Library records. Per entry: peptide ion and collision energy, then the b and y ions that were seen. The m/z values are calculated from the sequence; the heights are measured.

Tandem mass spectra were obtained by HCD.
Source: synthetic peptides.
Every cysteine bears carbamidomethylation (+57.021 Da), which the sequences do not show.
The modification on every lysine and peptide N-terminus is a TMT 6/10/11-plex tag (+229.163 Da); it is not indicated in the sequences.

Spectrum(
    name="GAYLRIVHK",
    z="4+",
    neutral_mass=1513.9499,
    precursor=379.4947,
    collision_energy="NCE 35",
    mz_values=np.array([257.171, 287.192, 306.705, 358.229, 363.247, 376.276, 380.568, 395.742, 441.298, 452.284, 497.840, 501.819, 513.335, 521.292, 570.348, 579.371, 612.403, 614.890, 634.376, 725.487, 903.561]),
    intensity_values=np.array([21, 10, 2, 23, 1, 75, 1, 100, 2, 28, 7, 22, 18, 17, 3, 6, 3, 3, 10, 2, 2]),
    ann=["y2^2+", "b1", "y3^2+", "b2", "y4^2+", "y1", "b8^3+", "b5^2+", "y5^2+", "b6^2+", "y6^2+", "b7^2+", "y2", "b3", "b8^2+", "y7^2+", "y3", "y8^2+", "b4", "y4", "b6"]
)

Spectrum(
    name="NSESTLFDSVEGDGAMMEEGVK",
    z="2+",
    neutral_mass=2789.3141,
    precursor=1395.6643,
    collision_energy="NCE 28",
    mz_values=np.array([344.213, 376.276, 431.245, 475.344, 532.366, 560.288, 647.320, 661.408, 748.367, 790.451, 861.452, 921.491, 1008.520, 1052.532, 1123.547, 1180.590, 1210.579, 1295.617, 1309.647, 1352.639, 1438.690, 1481.681, 1495.711, 1580.750, 1610.738, 1667.760, 1738.797, 1782.809, 1929.877]),
    intensity_values=np.array([10, 51, 7, 7, 42, 24, 12, 22, 17, 14, 32, 12, 25, 14, 98, 100, 14, 7, 17, 36, 27, 17, 3, 3, 36, 25, 3, 7, 2]),
    ann=["b1", "y1", "b2", "y2", "y3", "b3", "b4", "y4", "b5", "y5", "b6", "y6", "b7", "y7", "b8", "y9", "b9", "y10", "b10", "y11", "b11", "y12", "b12", "y13", "b13", "b14", "b15", "y15", "y16"]
)

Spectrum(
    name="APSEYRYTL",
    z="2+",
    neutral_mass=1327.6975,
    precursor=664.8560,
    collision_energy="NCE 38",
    mz_values=np.array([132.102, 233.150, 301.207, 396.213, 398.260, 467.253, 485.292, 514.756, 548.785, 552.314, 599.309, 614.335, 715.377, 777.398, 844.420, 931.452, 1028.505]),
    intensity_values=np.array([4, 16, 100, 2, 2, 32, 9, 2, 4, 3, 6, 62, 32, 10, 2, 4, 39]),
    ann=["y1", "y2", "b1", "y3", "b2", "b6^2+", "b3", "y8^2+", "b7^2+", "y4", "b8^2+", "b4", "y5", "b5", "y6", "y7", "y8"]
)

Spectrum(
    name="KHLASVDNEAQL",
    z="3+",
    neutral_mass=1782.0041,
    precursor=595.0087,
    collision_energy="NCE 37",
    mz_values=np.array([132.102, 260.160, 294.218, 362.747, 419.289, 454.808, 498.324, 547.858, 587.428, 605.371, 662.393, 724.487, 726.914, 762.433, 826.462, 837.571, 908.608, 995.640, 1209.736]),
    intensity_values=np.array([10, 9, 2, 17, 30, 41, 48, 23, 6, 99, 100, 3, 68, 16, 1, 2, 1, 1, 1]),
    ann=["y1", "y2", "b1^2+", "b2^2+", "b3^2+", "b4^2+", "b5^2+", "b6^2+", "b1", "b7^2+", "b8^2+", "b2", "b9^2+", "b10^2+", "b11^2+", "b3", "b4", "b5", "b7"]
)

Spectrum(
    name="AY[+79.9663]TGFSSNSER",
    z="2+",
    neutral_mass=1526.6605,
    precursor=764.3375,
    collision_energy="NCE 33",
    mz_values=np.array([175.119, 301.207, 304.162, 391.194, 505.237, 544.237, 592.269, 645.285, 679.301, 702.306, 826.369, 849.375, 883.390, 936.407, 984.438, 1137.482, 1227.468, 1353.556]),
    intensity_values=np.array([100, 39, 17, 19, 9, 22, 16, 11, 27, 23, 12, 40, 20, 12, 17, 12, 13, 25]),
    ann=["y1", "b1", "y2", "y3", "y4", "b2", "y5", "b3", "y6", "b4", "y7", "b5", "y8", "b6", "y9", "b8", "y10", "b10"]
)